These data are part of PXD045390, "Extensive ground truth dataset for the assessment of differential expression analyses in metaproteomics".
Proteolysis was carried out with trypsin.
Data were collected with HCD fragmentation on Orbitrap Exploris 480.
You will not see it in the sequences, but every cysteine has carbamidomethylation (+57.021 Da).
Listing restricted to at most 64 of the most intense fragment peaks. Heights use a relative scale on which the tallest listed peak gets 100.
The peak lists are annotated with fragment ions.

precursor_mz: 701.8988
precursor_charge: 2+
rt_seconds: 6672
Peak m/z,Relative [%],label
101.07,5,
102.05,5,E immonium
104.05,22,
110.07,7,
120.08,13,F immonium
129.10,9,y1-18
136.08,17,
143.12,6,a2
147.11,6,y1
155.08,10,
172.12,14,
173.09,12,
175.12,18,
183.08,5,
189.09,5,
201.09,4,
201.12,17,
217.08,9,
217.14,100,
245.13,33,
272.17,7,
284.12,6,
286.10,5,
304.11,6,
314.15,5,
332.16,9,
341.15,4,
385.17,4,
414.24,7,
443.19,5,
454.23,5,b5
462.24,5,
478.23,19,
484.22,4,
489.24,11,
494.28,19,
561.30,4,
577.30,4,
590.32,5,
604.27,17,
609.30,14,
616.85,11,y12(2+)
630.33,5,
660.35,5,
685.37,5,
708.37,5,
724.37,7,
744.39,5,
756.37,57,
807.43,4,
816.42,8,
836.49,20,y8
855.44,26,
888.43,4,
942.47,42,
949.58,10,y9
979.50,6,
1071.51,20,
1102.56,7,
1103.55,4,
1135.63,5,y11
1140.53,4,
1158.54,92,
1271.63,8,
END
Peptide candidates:
1. LGPGEIGFITASIK (fairly confident, 90%)
Error: -2.6 ppm; Bond coverage: 5 of 13; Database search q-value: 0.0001; Observed mass: 1401.783 Da; Order not shown by the fragments: L1-G2, G4-E5, G7-I13
Apparently also in the isolation window: MLSESVFDAFTR, charge 2, m/z 701.83; its peaks: 175.12 = y1; 245.13 = b2; 332.16 = b3; 494.28 = y4; 609.30 = y5; 756.37 = y6; 855.44 = y7; 942.47 = y8; 1071.51 = y9; 1158.54 = y10; 1271.63 = y11